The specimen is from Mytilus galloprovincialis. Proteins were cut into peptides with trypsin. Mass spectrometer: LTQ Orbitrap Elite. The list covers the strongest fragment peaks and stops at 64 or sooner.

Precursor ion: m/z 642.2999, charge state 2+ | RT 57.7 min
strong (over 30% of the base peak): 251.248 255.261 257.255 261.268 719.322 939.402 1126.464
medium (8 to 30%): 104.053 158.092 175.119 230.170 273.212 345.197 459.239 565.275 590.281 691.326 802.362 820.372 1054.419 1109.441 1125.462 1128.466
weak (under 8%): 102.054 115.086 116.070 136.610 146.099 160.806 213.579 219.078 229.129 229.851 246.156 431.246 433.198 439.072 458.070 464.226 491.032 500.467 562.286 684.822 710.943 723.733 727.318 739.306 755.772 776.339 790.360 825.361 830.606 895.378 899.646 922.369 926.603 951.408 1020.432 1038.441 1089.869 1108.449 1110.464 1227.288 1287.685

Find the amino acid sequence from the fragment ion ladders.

The 2+ precursor at m/z 642.2999 corresponds to a neutral mass of 1282.585 Da.

For the y series, read from the C-terminus and start from water plus a proton (19.018):
y1 175.119: +156.101 = R
y2 246.156: +71.037 = A
y4 464.226: +218.070 = maybe A + M(+15.99), or M + S; order not shown
y5 565.275: +101.049 = T
y7 825.361: +260.086 = maybe E + M; order not shown
y8 939.402: +114.041 = N
Mass difference, last y ion to MH+: 344.19 = D with the terminal +229.16

b series, N-terminal residue first, counted from a proton (1.007):
b1 345.197: +344.190 = D with the terminal +229.16
b2 459.239: +114.042 = N
b3 590.281: +131.042 = M
b4 719.322: +129.041 = E
b5 820.372: +101.050 = T
b6 951.408: +131.036 = M
b7 1038.441: +87.033 = S
Difference between MH+ less water and the last b ion: 227.14 = maybe A + R, or L/I + N, or Q + V; order not shown

Calculated mass 1282.585 Da; matched peptide (tmt)-DNMETMSAR.

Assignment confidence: almost certain, 99%
Explained peaks: 939.402 -> y(8) | 719.322 -> b(4) | 175.119 -> y(1) | 820.372 -> b(5) | 565.275 -> y(5) | 802.362 -> b(5)-18 | 230.170 -> tag ion | 590.281 -> b(3) | 345.197 -> b(1) | 158.092 -> y(1)-17 | 459.239 -> b(2) | 691.326 -> a(4) | 104.053 -> imm M | 1038.441 -> b(7) | 562.286 -> a(3) | 922.369 -> y(8)-17 | 951.408 -> b(6) | 229.129 -> y(2)-17 | 1020.432 -> b(7)-18 | 825.361 -> y(7) | 102.054 -> imm E | 464.226 -> y(4) | 431.246 -> a(2) | 246.156 -> y(2)